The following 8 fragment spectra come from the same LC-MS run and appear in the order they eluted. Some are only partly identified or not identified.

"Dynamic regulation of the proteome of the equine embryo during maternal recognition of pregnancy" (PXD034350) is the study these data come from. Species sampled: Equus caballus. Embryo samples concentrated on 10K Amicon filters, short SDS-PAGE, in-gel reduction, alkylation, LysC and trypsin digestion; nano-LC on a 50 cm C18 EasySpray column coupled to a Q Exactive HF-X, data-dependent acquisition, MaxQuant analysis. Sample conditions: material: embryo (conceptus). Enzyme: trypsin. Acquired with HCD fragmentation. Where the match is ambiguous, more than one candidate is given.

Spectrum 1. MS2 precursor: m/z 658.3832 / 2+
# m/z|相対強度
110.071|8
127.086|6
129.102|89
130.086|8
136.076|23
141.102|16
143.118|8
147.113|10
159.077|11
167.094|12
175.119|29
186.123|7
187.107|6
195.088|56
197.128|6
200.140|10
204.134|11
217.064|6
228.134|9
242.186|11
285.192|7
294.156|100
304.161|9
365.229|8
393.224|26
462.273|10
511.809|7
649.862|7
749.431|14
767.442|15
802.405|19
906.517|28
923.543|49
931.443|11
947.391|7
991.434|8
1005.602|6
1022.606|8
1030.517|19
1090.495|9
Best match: GHVVPSPLPTRR 90%
Share of listed intensity explained: 49%
Organism: Equus caballus
Neutral mass: 1314.752 Da
Stretches of unproven order: G1-H2, P5-R11
Identified fragments: imm H (110.071); a2 (167.094); y1 (175.119); b2 (195.088); VP internal (197.128); b3 (294.156); a4 (365.229); b4 (393.224); y8 2+ (462.273); y9 2+ (511.809); y8-NH3 (906.517); y8 (923.543); y9 (1022.606)

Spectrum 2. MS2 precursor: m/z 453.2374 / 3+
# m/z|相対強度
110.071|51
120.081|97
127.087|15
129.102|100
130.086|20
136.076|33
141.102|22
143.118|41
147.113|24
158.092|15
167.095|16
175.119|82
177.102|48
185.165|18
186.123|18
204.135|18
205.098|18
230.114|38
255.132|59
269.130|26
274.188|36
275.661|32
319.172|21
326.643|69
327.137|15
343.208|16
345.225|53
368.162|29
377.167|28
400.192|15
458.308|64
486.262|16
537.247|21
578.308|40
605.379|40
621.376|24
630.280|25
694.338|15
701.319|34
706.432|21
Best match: NREHDTFLAVR 99%
Share of listed intensity explained: 44%
Organism: Equus caballus
Neutral mass: 1356.690 Da
Stretches of unproven order: N1-E3
Identified fragments: imm H (110.071); imm F (120.081); y1-NH3 (158.092); y1 (175.119); b4 2+ (269.130); y2 (274.188); b5 2+ (326.643); y3 (345.225); b6-H2O 2+ (368.162); b6 2+ (377.167); b3 (400.192); y4 (458.308); y5 (605.379)

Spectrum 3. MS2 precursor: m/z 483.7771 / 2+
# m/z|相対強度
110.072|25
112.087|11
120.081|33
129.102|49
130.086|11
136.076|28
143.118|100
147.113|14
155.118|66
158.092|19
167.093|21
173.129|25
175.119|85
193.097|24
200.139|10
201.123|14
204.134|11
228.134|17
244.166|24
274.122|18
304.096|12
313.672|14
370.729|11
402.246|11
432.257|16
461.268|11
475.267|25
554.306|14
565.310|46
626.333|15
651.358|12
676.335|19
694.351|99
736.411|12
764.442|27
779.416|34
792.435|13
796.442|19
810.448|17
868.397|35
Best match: TKPTHGIGR 35%; alternatively KAAESFKGK via the M+1 peak 10%
The fragments do not clearly separate these candidates.
Neutral mass: 965.540 Da
Identified fragments (first sequence): imm H (110.072); imm R-NH3 (112.087); y1-NH3 (158.092); y1 (175.119); GIG internal (228.134); y4 (402.246); precursor-NH3 2+ (475.267); b5 (565.310); a8 (764.442); b8 (792.435)

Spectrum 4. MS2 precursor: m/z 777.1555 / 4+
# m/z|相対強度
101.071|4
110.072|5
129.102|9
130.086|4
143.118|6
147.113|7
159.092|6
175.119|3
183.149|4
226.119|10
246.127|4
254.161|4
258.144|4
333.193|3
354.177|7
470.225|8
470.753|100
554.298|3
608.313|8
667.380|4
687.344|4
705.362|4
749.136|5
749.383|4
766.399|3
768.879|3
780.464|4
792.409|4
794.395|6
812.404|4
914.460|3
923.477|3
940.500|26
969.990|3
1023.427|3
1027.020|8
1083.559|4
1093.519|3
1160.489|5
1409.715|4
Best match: IPQQSIILLHAC[+57.0215]AHNPTGVDPRPEQWK 90%
Share of listed intensity explained: 80%
Organism: Equus caballus
Neutral mass: 3104.593 Da
Stretches of unproven order: I1-S5, L8-N15, P16-D20, P21-R22, P23-Q25
Identified fragments: imm Q (101.071); imm H (110.072); y1-H2O (129.102); y1-NH3 (130.086); y1 (147.113); imm W (159.092); a2 (183.149); PQ internal (226.119); PR internal (254.161); TGV internal (258.144); y2 (333.193); PQQ internal (354.177); PTGVD internal (470.225); y7 2+ (470.753); b5 (554.298); PRPEQ internal (608.313); b6 (667.380); y5 (687.344); y12 2+ (705.362); b7 (780.464); PRPEQW internal (794.395); y7-NH3 (923.477); y7 (940.500); b20 2+ (1083.559); y12 (1409.715)

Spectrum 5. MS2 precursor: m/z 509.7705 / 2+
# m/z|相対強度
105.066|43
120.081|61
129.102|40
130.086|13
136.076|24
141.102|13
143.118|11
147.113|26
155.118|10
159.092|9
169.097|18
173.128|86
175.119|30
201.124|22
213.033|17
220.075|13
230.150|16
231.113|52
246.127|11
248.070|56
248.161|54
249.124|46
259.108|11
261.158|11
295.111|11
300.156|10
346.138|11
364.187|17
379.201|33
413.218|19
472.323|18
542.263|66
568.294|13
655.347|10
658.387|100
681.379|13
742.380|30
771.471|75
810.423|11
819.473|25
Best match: SC[+57.0215]IGELLAR 98%
Share of listed intensity explained: 26%
Organism: Equus caballus
Neutral mass: 1017.526 Da
Stretches of unproven order: S1-C2, G4-E5, L6-A8
Identified fragments: y1 (175.119); a2 (220.075); b2 (248.070); IGE internal (300.156); y4 (472.323); y6 (658.387); y7 (771.471)

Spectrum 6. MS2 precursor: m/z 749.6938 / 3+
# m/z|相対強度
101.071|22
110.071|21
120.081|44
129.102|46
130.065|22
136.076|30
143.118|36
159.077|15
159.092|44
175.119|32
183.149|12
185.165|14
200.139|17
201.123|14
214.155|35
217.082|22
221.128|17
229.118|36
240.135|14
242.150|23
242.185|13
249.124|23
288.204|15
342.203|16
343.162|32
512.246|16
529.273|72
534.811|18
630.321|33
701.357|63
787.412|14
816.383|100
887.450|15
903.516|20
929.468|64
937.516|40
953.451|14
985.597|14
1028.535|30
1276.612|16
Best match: TDLGPSYNGWQVLDATPQER 90%
Share of listed intensity explained: 51%
Organism: Equus caballus
Neutral mass: 2246.060 Da
Stretches of unproven order: T1-D2, L3-Q11, P17-E19
Identified fragments: imm Q (101.071); imm Y (136.076); imm W (159.092); y1 (175.119); DL-CO internal (201.123); b2 (217.082); DL internal (229.118); y4-NH3 (512.246); y4 (529.273); y5 (630.321); y6 (701.357); y7 (816.383); y8 (929.468); y9 (1028.535)

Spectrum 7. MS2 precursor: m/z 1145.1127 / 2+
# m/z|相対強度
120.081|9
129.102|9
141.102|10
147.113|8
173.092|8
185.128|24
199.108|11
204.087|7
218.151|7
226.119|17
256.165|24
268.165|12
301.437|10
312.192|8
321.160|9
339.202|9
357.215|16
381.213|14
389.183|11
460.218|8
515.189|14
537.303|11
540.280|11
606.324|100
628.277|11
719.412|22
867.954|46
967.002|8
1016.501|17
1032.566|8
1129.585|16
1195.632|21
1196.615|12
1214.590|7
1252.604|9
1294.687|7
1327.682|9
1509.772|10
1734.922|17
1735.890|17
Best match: LAATPTPGASQVYEALLPQYAK 99%
Share of listed intensity explained: 71%
Organism: Equus caballus
Neutral mass: 2288.211 Da
Stretches of unproven order: L1-A2, P5-T6, P7-A9, S10-Q11, E14-L16, P18-Q19
Identified fragments: y1-H2O (129.102); y1 (147.113); AT internal (173.092); b2 (185.128); TP internal (199.108); y2 (218.151); PQ internal (226.119); b3 (256.165); b4-H2O (339.202); b4 (357.215); y3 (381.213); PQY internal (389.183); PQYA internal (460.218); b6-H2O (537.303); PGASQV internal (540.280); y5 (606.324); y6 (719.412); y16 2+ (867.954); y18 2+ (967.002); y9 (1032.566); y10 (1195.632); y11 (1294.687); y13 (1509.772); y16 (1734.922)

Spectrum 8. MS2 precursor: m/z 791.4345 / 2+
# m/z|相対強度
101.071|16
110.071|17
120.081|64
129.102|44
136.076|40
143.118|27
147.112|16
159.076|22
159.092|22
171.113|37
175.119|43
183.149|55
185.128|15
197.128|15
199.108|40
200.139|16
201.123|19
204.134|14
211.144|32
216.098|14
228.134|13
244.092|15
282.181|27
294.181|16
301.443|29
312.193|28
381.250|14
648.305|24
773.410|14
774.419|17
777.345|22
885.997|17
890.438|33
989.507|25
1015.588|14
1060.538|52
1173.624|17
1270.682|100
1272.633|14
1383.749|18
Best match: TPLPIAVLEWEGTR 99%
Share of listed intensity explained: 60%
Organism: Equus caballus
Neutral mass: 1580.854 Da
Stretches of unproven order: T1-P2, W10-T13
Identified fragments: GT internal (159.076); imm W (159.092); a2 (171.113); y1 (175.119); PL-CO internal (183.149); IA internal (185.128); b2 (199.108); PL internal (211.144); PIA internal (282.181); b3-H2O (294.181); b3 (312.193); PIAV internal (381.250); y5 (648.305); y6 (777.345); y7 (890.438); y8 (989.507); y9 (1060.538); y10 (1173.624); y11 (1270.682); y12 (1383.749)